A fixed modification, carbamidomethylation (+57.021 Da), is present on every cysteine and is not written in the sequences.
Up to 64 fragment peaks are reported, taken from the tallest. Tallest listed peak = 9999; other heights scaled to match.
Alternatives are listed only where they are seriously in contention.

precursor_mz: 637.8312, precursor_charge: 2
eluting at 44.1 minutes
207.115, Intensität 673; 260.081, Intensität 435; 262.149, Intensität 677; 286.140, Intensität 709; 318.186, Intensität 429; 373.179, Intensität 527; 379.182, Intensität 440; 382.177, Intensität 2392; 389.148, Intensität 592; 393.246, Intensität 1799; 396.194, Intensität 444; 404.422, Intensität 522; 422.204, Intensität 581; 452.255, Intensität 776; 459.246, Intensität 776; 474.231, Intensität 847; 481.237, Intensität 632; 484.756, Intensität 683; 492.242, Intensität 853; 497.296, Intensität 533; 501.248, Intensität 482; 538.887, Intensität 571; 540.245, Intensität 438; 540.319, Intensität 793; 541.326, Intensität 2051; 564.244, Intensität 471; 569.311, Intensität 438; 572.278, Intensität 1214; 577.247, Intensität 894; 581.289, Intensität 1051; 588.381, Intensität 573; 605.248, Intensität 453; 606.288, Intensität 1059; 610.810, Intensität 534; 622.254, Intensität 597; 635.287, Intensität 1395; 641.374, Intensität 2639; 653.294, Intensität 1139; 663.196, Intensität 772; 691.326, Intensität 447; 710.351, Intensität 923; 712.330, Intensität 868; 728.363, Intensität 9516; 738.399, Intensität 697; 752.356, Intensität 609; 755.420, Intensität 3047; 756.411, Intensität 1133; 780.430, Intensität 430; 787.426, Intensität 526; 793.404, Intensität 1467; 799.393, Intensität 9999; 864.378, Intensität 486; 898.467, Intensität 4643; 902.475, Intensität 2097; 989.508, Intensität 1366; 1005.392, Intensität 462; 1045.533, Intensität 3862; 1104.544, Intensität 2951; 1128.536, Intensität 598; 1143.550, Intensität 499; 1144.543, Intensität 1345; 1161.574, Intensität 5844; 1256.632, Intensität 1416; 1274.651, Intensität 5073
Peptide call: LGDSFNTFFVK
Conf.: probable, 90%
Modified residues: none; Calculated mass: 1273.6343 Da; Precursor error: +10.6 ppm; Share of listed intensity explained: 35%; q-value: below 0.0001; From protein: Lipoprotein-releasing system permease protein (SAMN05444388_1112, A0A1M5T5Y6); Residues: 168-178
Assignments:
207.115, Intensität 673 "none"; 260.081, Intensität 435 "none"; 262.149, Intensität 677 "none"; 286.140, Intensität 709 "b3"; 318.186, Intensität 429 "none"; 373.179, Intensität 527 "b4"; 379.182, Intensität 440 "none"; 382.177, Intensität 2392 "none"; 389.148, Intensität 592 "none"; 393.246, Intensität 1799 "y3"; 396.194, Intensität 444 "TFF internal"; 404.422, Intensität 522 "none"; 422.204, Intensität 581 "none"; 452.255, Intensität 776 "none"; 459.246, Intensität 776 "none"; 474.231, Intensität 847 "none"; 481.237, Intensität 632 "none"; 484.756, Intensität 683 "none"; 492.242, Intensität 853 "none"; 497.296, Intensität 533 "none"; 501.248, Intensität 482 "none"; 538.887, Intensität 571 "none"; 540.245, Intensität 438 "none"; 540.319, Intensität 793 "y4"; 541.326, Intensität 2051 "none"; 564.244, Intensität 471 "none"; 569.311, Intensität 438 "none"; 572.278, Intensität 1214 "y10-H2O++"; 577.247, Intensität 894 "none"; 581.289, Intensität 1051 "y10++"; 588.381, Intensität 573 "none"; 605.248, Intensität 453 "none"; 606.288, Intensität 1059 "none"; 610.810, Intensität 534 "none"; 622.254, Intensität 597 "none"; 635.287, Intensität 1395 "none"; 641.374, Intensität 2639 "y5"; 653.294, Intensität 1139 "none"; 663.196, Intensität 772 "none"; 691.326, Intensität 447 "none"; 710.351, Intensität 923 "none"; 712.330, Intensität 868 "none"; 728.363, Intensität 9516 "none"; 738.399, Intensität 697 "none"; 752.356, Intensität 609 "none"; 755.420, Intensität 3047 "y6"; 756.411, Intensität 1133 "none"; 780.430, Intensität 430 "none"; 787.426, Intensität 526 "none"; 793.404, Intensität 1467 "none"; 799.393, Intensität 9999 "none"; 864.378, Intensität 486 "b8-H2O"; 898.467, Intensität 4643 "none"; 902.475, Intensität 2097 "y7"; 989.508, Intensität 1366 "y8"; 1005.392, Intensität 462 "none"; 1045.533, Intensität 3862 "none"; 1104.544, Intensität 2951 "y9"; 1128.536, Intensität 598 "b10"; 1143.550, Intensität 499 "y10-H2O"; 1144.543, Intensität 1345 "y10-NH3"; 1161.574, Intensität 5844 "y10"; 1256.632, Intensität 1416 "none"; 1274.651, Intensität 5073 "prec"

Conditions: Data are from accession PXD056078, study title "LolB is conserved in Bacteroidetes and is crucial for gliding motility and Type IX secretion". This one is from Flavobacterium johnsoniae. The protein sample was treated with trypsin for digestion. The instrument used was timsTOF Pro.